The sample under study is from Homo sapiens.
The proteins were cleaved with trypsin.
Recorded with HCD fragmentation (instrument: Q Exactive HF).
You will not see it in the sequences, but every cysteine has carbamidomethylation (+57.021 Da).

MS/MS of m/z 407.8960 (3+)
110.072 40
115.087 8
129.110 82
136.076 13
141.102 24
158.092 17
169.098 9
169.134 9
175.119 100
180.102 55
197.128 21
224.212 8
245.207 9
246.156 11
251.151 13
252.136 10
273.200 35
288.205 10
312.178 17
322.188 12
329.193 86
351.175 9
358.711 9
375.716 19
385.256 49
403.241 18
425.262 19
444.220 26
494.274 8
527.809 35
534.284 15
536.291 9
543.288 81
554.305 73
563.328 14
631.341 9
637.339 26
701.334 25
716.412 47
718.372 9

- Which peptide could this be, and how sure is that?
  ALHATSQQPLR
ID confidence: 0.99

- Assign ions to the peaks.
  - 110.072: Imm-H
- 158.092: y1-NH3
- 175.119: y1
- 288.205: y2
- 322.188: b3
- 385.256: y3
- 494.274: b5

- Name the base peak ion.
  The signal at m/z 175.119 is annotated y1: the last residue (R), charge 1+.